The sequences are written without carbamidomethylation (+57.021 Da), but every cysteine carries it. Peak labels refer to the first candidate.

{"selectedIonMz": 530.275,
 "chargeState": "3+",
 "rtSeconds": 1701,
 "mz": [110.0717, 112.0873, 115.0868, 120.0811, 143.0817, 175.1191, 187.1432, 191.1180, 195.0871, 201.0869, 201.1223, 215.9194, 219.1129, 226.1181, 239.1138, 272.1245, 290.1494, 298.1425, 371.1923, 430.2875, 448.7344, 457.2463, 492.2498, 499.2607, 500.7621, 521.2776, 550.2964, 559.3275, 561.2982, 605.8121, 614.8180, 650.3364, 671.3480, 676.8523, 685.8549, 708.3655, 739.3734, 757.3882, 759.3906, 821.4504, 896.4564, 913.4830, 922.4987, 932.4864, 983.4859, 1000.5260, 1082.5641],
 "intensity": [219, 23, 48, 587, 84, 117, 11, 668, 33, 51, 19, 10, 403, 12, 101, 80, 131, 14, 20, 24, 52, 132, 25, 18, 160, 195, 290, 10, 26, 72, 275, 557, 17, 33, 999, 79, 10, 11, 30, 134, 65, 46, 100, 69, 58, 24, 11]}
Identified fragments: 175.1191 [y_1+] | 430.2875 [y_3+] | 559.3275 [y_4+] | 913.4830 [y_7+] | 457.2463 [y_7++] | 1000.5260 [y_8+] | 500.7621 [y_8++] | 550.2964 [y_9++] | 614.8180 [y_10++] | 650.3364 [y_11++] | 685.8549 [y_12++] | 759.3906 [y_13++] | 219.1129 [b_2+] | 290.1494 [b_3+] | 671.3480 [y_5-NH3+] | 896.4564 [y_7-NH3+] | 448.7344 [y_7-NH3++] | 983.4859 [y_8-NH3+] | 492.2498 [y_8-NH3++] | 1082.5641 [y_9-NH3+] | 605.8121 [y_10-H2O++] | 676.8523 [y_12-H2O++] | 191.1180 [a_2+] | 115.0868 [internal AA-CO] | 143.0817 [internal AA] | 201.0869 [internal AE] | 226.1181 [internal PQ] | 272.1245 [internal AAE] | 371.1923 [internal AAEV] | 739.3734 [internal PQEEVR] | 112.0873 [R-NH3 immonium] | 120.0811 [F immonium]
Proposed sequence: AFAAEVSPQEEVRR - secure, 99%
Mods: none; Calculated monoisotopic mass: 1587.8005 Da; Matched intensity: 83%; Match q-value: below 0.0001; Source protein: Acyl-CoA dehydrogenase (FRAAL0379, Q0RTP3); Location: 20-33; Taxon: Frankia alni; Measured neutral mass: 1587.803 Da; Residues whose order the peaks leave open: P8-E10, V12-R13
Another precursor seems to contribute: HTIFGEVTR (2+, m/z 530.28): 239.1138 [b_2+] | 561.2982 [y_5+] | 708.3655 [y_6+] | 821.4504 [y_7+] | 922.4987 [y_8+]

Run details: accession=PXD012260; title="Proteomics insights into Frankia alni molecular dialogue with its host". Sample: Frankia alni ACN14a. Sample details: strain: ACN14a. Digestion protease: trypsin. Data were collected on Q Exactive.